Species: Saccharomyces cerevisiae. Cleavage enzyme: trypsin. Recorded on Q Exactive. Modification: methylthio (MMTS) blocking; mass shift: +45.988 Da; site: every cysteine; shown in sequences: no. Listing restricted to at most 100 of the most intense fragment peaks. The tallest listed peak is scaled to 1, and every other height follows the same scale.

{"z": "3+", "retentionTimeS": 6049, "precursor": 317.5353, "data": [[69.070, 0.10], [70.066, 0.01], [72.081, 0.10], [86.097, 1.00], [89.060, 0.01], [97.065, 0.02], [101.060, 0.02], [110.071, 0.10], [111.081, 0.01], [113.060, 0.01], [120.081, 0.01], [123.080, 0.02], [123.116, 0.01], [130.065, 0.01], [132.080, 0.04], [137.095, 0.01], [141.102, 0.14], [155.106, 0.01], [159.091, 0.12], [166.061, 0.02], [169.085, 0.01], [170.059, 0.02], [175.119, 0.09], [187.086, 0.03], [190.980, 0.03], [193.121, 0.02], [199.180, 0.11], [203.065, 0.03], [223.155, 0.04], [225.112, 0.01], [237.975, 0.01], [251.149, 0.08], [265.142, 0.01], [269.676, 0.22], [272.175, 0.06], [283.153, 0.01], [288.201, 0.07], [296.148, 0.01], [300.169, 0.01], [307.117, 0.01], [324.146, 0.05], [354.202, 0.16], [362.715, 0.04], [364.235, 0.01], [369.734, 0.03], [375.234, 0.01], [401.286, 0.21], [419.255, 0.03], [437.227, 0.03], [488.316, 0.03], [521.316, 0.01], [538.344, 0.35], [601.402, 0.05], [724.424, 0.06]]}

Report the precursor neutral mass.
The value is 949.584 Da, the product of (m/z − 1.00728) and 3.

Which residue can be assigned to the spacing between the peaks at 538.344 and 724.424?
Delta = 186.080; match: tryptophan (W) (residue mass 186.079).

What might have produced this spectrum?
- IIWHLIR, near certain

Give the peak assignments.
175.119 [y1 +R], 288.201 [y2 +I], 401.286 [y3 +L], 538.344 [y4 +H], 269.676 [y4²⁺], 724.424 [y5 +W], 362.715 [y5²⁺], 419.255 [y6²⁺ +I], 521.316 [y4-NH3], 354.202 [y5-NH3²⁺], 199.180 [a2], 223.155 [int HL-CO], 251.149 [int HL], 272.175 [int IW-CO], 296.148 [int WH-CO], 300.169 [int IW], 324.146 [int WH], 364.235 [int HLI], 437.227 [int IWH], 86.097 [Imm-L/I], 110.071 [Imm-H], 159.091 [Imm-W]

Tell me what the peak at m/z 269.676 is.
The identity of the m/z 269.676 peak is y4²⁺: the last 4 residues (HLIR), charge 2+.

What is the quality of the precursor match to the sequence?
The theoretical m/z is 317.5360, which gives an error of -2.2 ppm.